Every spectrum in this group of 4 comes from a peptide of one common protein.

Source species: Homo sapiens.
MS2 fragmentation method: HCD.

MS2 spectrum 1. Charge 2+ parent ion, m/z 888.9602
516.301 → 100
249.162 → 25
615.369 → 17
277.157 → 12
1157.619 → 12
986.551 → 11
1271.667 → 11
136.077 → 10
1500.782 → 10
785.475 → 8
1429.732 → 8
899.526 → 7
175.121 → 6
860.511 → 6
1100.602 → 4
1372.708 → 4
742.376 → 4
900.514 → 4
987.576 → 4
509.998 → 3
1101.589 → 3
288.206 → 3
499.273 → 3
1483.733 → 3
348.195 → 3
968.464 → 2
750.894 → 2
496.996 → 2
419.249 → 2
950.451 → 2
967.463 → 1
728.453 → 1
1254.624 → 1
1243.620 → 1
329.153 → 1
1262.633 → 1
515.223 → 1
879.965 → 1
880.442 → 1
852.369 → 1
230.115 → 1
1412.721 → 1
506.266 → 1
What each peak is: 175.121 [y1 +R], 288.206 [y2 +L], 419.249 [y3 +M], 516.301 [y4 +P], 615.369 [y5 +V], 728.453 [y6 +L], 785.475 [y7 +G], 899.526 [y8 +N], 986.551 [y9 +S], 1100.602 [y10 +N], 1157.619 [y11 +G], 1271.667 [y12 +N], 1372.708 [y13 +T], 1429.732 [y14 +G], 1500.782 [y15 +A], 750.894 [y15(2+)], 277.157 [b2 +YI], 348.195 [b3 +A], 506.266 [b5 +GT], 499.273 [y4-17], 1254.624 [y12-17], 1412.721 [y14-17], 1483.733 [y15-17], 742.376 [y15-17(2+)], 1243.620 [b13-18], 249.162 [a2], 879.965 [precursor-18(2+)], 880.442 [precursor-17(2+)], 230.115 [int. AGT], 136.077 [immonium Y]
Best match: YIAGTNGNSNGLVPMLR (secure)

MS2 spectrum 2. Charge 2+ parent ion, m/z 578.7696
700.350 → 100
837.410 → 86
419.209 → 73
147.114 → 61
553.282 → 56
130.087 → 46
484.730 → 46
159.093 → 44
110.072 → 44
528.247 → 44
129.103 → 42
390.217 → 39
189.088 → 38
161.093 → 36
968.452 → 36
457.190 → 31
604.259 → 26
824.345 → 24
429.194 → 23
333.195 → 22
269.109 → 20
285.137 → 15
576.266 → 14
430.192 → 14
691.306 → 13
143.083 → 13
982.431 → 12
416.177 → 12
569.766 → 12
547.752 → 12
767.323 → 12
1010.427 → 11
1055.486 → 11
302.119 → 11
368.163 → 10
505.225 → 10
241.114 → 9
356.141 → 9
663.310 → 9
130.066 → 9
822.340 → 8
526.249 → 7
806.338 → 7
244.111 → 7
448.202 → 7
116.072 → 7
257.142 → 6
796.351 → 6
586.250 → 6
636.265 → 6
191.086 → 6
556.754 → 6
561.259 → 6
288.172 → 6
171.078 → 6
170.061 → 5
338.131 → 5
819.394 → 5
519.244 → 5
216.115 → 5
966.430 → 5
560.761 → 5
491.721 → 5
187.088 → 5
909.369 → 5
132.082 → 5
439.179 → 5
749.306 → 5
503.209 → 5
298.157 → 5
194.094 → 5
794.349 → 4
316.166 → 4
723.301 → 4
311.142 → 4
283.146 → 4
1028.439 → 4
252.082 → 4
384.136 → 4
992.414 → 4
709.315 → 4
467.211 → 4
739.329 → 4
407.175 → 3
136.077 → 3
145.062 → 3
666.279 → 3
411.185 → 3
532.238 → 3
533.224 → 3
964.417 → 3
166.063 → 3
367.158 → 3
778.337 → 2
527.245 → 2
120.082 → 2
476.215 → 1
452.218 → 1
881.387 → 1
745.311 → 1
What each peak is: 147.114 [y1 +K], 333.195 [y2 +W], 390.217 [y3 +G], 553.282 [y4 +Y], 700.350 [y5 +F], 837.410 [y6 +H], 419.209 [y6(2+)], 968.452 [y7 +M], 484.730 [y7(2+)], 1055.486 [y8 +S], 528.247 [y8(2+)], 189.088 [b2 +TS], 457.190 [b4 +MH], 604.259 [b5 +F], 767.323 [b6 +Y], 824.345 [b7 +G], 1010.427 [b8 +W], 129.103 [y1-18], 130.087 [y1-17], 316.166 [y2-17], 476.215 [y7-17(2+)], 519.244 [y8-18(2+)], 171.078 [b2-18], 302.119 [b3-18], 439.179 [b4-18], 586.250 [b5-18], 749.306 [b6-18], 806.338 [b7-18], 992.414 [b8-18], 161.093 [a2], 429.194 [a4], 576.266 [a5], 739.329 [a6], 796.351 [a7], 982.431 [a8], 569.766 [precursor-18(2+)], 216.115 [int. GW-28], 241.114 [int. MH-28], 244.111 [int. GW], 257.142 [int. HF-28], 269.109 [int. MH], 283.146 [int. FY-28], 285.137 [int. HF], 311.142 [int. FY], 338.131 [int. SMH-18], 356.141 [int. SMH], 368.163 [int. FYG], 407.175 [int. YGW], 416.177 [int. MHF], 448.202 [int. HFY], 503.209 [int. SMHF], 505.225 [int. HFYG], 110.072 [immonium H], 120.082 [immonium F], 136.077 [immonium Y], 159.093 [immonium W]
Best match: TSMHFYGWK (secure)

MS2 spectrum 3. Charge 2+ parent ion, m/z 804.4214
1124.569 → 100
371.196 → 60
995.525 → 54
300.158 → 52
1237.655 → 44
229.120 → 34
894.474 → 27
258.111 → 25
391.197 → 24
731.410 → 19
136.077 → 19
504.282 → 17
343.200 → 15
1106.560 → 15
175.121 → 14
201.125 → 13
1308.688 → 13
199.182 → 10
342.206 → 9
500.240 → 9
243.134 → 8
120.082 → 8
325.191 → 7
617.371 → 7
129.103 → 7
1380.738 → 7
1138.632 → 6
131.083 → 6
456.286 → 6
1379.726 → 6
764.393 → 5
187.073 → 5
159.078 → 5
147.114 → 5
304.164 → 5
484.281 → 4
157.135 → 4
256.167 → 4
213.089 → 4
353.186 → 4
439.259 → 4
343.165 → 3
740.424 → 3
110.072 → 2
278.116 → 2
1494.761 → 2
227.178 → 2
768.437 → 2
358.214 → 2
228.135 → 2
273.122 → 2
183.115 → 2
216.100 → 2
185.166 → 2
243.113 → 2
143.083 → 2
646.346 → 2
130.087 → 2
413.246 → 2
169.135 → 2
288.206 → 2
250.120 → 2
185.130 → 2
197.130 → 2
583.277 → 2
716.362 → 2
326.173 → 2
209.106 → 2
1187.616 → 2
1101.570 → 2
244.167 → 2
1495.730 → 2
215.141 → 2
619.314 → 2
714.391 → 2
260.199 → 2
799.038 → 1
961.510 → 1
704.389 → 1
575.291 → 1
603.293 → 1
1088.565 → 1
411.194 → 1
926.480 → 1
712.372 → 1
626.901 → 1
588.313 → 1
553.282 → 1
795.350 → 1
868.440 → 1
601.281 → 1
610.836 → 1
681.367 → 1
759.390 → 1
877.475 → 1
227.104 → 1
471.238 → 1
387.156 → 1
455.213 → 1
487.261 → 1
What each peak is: 175.121 [y1 +R], 304.164 [y2 +E], 391.197 [y3 +S], 504.282 [y4 +L], 617.371 [y5 +L], 731.410 [y6 +N], 894.474 [y7 +Y], 995.525 [y8 +T], 1124.569 [y9 +E], 1237.655 [y10 +I], 1308.688 [y11 +A], 1379.726 [y12 +A], 1494.761 [y13 +D], 229.120 [b2 +ID], 300.158 [b3 +A], 371.196 [b4 +A], 484.281 [b5 +I], 714.391 [y6-17], 1106.560 [y9-18], 681.367 [y12-18(2+)], 353.186 [b4-18], 201.125 [a2], 343.200 [a4], 456.286 [a5], 143.083 [int. AA], 157.135 [int. AI-28], 159.078 [int. DA-28], 185.130 [int. AI], 187.073 [int. DA], 199.182 [int. LL-28], 215.141 [int. IE-28], 227.178 [int. LL], 228.135 [int. NL], 243.134 [int. IE], 250.120 [int. YN-28], 256.167 [int. AAI], 258.111 [int. DAA], 278.116 [int. YN], 136.077 [immonium Y], 1380.738 [y12 iso1]
Best match: IDAAIETYNLLSER (secure)

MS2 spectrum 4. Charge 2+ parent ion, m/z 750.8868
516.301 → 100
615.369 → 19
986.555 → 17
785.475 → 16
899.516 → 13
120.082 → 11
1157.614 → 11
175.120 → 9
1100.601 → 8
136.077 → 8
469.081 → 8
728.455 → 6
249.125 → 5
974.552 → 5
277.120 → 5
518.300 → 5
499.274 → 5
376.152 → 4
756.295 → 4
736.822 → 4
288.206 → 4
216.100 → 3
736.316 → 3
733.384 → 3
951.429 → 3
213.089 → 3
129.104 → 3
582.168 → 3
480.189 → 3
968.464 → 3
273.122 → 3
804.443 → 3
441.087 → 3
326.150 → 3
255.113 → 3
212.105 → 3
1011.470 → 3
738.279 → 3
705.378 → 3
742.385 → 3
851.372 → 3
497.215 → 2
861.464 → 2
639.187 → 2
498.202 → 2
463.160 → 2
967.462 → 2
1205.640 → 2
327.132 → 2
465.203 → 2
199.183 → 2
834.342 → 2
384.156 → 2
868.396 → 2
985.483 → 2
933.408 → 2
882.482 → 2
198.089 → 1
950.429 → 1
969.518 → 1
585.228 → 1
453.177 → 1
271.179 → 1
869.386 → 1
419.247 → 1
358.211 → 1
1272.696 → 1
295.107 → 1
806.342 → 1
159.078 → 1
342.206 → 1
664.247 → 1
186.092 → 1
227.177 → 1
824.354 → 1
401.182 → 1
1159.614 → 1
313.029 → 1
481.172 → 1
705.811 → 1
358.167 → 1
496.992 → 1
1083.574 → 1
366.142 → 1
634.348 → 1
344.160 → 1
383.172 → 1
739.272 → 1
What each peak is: 175.120 [y1 +R], 288.206 [y2 +L], 419.247 [y3 +M], 516.301 [y4 +P], 615.369 [y5 +V], 728.455 [y6 +L], 785.475 [y7 +G], 899.516 [y8 +N], 986.555 [y9 +S], 1100.601 [y10 +N], 1157.614 [y11 +G], 344.160 [b4], 401.182 [b5 +G], 985.483 [b11], 271.179 [y2-17], 499.274 [y4-17], 969.518 [y9-17], 1083.574 [y10-17], 212.105 [b3-18], 326.150 [b4-18], 327.132 [b4-17], 383.172 [b5-18], 384.156 [b5-17], 497.215 [b6-18], 498.202 [b6-17], 585.228 [b7-17], 756.295 [b9-17], 868.396 [b10-18], 869.386 [b10-17], 967.462 [b11-18], 742.385 [precursor-17(2+)], 159.078 [int. GT], 198.089 [int. TN-18], 216.100 [int. TN], 255.113 [int. GTN-18], 273.122 [int. GTN]
Best match: AGTNGNSNGLVPMLR (secure)

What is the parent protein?
Ribonucleoside-diphosphate reductase large subunit (RRM1, P23921).

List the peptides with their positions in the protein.
IDAAIETYNLLSER (183-196), YIAGTNGNSNGLVPMLR (261-277), AGTNGNSNGLVPMLR (263-277), TSMHFYGWK (721-729).

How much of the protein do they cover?
5%, that is 40 of 792 residues.